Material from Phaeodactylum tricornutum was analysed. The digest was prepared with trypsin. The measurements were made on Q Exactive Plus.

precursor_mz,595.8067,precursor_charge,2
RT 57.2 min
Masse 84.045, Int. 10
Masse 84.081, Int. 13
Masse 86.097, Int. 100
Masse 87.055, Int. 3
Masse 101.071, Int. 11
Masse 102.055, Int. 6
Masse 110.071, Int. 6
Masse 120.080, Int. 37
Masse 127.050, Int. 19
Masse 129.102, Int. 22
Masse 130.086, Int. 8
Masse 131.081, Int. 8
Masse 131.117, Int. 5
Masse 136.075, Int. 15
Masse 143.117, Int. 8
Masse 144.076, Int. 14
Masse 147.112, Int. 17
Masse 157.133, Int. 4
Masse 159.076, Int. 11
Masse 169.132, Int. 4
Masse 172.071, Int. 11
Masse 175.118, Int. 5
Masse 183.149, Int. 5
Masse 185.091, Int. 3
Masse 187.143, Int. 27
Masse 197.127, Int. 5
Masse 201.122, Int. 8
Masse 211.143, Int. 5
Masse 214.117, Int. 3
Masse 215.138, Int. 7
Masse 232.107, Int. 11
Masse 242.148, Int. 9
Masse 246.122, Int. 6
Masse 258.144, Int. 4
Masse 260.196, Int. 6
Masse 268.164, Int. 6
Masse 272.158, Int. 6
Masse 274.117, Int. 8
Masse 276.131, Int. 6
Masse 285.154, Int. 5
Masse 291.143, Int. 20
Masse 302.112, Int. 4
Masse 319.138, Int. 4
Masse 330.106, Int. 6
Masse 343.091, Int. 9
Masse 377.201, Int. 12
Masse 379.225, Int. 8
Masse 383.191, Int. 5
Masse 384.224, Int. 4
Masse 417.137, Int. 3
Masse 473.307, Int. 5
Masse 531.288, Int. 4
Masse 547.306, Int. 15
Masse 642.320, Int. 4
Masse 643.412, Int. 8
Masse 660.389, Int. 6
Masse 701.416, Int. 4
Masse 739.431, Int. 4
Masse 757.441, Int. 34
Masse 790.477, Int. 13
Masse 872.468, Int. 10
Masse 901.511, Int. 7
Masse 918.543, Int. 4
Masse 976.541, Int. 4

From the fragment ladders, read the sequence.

The neutral mass calculated from the precursor m/z 595.8067 and charge 2+ is 1189.599 Da.

Reading from the C-terminal end, the y series starts at water plus a proton (19.018):
y1 147.112: +128.094 = K
y3 377.201: +230.089 = a gap that fits E + T, or M + V (order open)
y5 547.306: +170.105 = a gap that fits A + V, or G + L/I (order open)
y6 660.389: +113.083 = L/I
y7 757.441: +97.052 = P
y8 872.468: +115.027 = D
End of the y ladder to MH+: 318.14 = an unassigned stretch

We read the b series from the N-terminus, starting from a proton (1.007):
b1 172.071: +171.064 = N with the terminal +57.02
b2 319.138: +147.067 = F

Reading, N- to C-terminus: [Carbamidomethyl]-NFDPL[gap 170.105][gap 230.089]K (unresolved stretches are given as masses). Leu and Ile weigh the same, so both are written L.

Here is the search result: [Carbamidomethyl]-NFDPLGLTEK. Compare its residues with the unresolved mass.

Gap 170.105 -> GL (170.106)
Gap 230.089 -> TE (230.090)
The whole peptide comes to 1189.598 Da, against 1189.599 measured.

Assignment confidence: probable
Peak labels: imm. E-H2O = 84.045, imm. K-NH3 = 84.081, imm. L/I = 86.097, imm. N = 87.055, imm. E = 102.055, imm. F = 120.080, y1-H2O+ = 129.102, y1-NH3+ = 130.086, a1+ = 144.076, y1+ = 147.112, b1+ = 172.071, internal PL-CO = 183.149, internal LT-CO = 187.143, internal LT-H2O = 197.127, internal PL = 211.143, internal LT = 215.138, y2-H2O+ = 258.144, internal PLG = 268.164, internal GLT = 272.158, a2+ = 291.143, b2-NH3+ = 302.112, b2+ = 319.138, y3+ = 377.201, y7++ = 379.225, internal DPLG = 383.191, b3-NH3+ = 417.137, y5+ = 547.306, y6+ = 660.389, y7-H2O+ = 739.431, y7+ = 757.441, y8+ = 872.468